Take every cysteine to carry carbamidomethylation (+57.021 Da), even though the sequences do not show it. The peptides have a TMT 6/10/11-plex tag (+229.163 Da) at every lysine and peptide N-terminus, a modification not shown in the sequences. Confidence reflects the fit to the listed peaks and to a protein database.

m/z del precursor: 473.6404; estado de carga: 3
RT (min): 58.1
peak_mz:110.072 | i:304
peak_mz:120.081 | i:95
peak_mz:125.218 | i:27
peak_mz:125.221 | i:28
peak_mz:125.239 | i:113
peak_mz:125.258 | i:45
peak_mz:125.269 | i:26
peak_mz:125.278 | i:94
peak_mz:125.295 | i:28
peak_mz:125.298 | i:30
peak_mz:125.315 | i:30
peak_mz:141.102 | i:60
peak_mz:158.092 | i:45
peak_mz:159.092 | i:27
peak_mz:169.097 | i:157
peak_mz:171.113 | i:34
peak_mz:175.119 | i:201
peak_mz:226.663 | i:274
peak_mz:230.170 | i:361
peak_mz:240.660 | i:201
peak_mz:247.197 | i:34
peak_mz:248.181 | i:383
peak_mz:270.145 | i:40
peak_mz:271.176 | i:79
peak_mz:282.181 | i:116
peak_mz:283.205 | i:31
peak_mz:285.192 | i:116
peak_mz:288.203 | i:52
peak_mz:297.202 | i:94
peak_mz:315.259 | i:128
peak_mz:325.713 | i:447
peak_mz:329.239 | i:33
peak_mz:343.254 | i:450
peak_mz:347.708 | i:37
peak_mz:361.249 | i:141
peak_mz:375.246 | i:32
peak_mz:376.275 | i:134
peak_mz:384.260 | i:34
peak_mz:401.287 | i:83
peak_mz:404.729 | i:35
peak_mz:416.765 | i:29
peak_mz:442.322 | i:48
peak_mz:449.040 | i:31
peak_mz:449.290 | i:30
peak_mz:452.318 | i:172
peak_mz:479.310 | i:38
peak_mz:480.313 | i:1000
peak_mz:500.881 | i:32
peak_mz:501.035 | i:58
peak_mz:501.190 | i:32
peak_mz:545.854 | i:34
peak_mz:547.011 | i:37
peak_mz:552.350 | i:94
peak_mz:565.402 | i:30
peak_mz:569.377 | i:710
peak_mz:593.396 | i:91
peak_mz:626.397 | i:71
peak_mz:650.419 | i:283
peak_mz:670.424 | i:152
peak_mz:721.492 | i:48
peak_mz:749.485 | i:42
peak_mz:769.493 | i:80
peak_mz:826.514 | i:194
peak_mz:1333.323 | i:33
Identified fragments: [(110.072, "immonium H"), (141.102, "int. PA-CO"), (158.092, "y(1)-NH3"), (169.097, "int. PA"), (171.113, "int. LG"), (175.119, "y(1)"), (230.170, "tag ion"), (240.660, "b(2)²⁺"), (270.145, "int. TPA"), (271.176, "y(2)-NH3"), (282.181, "int. PAI"), (285.192, "y(5)²⁺"), (288.203, "y(2)"), (297.202, "b(3)²⁺"), (315.259, "a(1)"), (325.713, "b(4)²⁺"), (343.254, "b(1)"), (375.246, "b(5)²⁺"), (384.260, "y(3)-NH3"), (401.287, "y(3)"), (416.765, "b(6)-H2O²⁺"), (452.318, "a(2)"), (480.313, "b(2)"), (552.350, "y(5)-NH3"), (565.402, "a(3)"), (569.377, "y(5)"), (593.396, "b(3)"), (650.419, "b(4)"), (670.424, "y(6)"), (721.492, "a(5)"), (749.485, "b(5)"), (769.493, "y(7)"), (826.514, "y(8)")]
Rank 1: LHLGVTPAILR (99%)
Formula: C63[13C]4H116N17[15N]O15 | Explained intensity: 74% | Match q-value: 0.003 | Organism: Gadus morhua | Measured neutral mass: 1417.899 Da | Peptide ends: one end was not made by the enzyme | Stretches of unproven order: P7-A8

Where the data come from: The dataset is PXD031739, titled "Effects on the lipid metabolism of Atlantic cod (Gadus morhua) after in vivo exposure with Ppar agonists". Sample origin: Gadus morhua. Liver lysed in urea, trypsin digested, TMT 10-plex labelled, high-pH reversed-phase fractionated into 8 fractions, 2-hour nano-LC gradient, Q Exactive HF. The sample: material: liver. The digesting enzyme was trypsin. Fragment ions were generated by HCD.